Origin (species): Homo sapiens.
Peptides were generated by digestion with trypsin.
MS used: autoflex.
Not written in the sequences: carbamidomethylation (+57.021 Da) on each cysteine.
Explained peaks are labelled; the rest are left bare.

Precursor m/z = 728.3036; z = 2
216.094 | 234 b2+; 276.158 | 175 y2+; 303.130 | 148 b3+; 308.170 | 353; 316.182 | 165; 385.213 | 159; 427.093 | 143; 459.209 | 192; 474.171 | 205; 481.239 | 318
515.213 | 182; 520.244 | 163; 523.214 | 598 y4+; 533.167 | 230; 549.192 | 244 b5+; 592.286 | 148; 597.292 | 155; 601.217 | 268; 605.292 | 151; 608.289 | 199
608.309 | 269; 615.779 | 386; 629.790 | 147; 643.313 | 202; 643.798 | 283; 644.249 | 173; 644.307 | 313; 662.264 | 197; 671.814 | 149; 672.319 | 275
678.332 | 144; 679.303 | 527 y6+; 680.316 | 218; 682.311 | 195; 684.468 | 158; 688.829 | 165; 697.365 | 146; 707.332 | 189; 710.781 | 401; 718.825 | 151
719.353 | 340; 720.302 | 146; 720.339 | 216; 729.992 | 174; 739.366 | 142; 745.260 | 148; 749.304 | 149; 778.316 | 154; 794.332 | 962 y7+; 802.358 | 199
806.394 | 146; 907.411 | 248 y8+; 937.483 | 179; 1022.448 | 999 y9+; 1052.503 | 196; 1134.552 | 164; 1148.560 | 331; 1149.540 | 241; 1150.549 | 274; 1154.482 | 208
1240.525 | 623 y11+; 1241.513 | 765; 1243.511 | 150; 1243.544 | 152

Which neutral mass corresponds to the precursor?
Take the m/z, subtract 1.00728, multiply what remains by 2, and you get 1454.593 Da.

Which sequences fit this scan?
SQSMDIDGVSCEK, probability 99%

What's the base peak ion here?
The peak at m/z 1022.448 comes from y9+, that is, the last 9 residues (DIDGVSCEK), charge 1+.

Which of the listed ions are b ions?
b2, b3 and b5.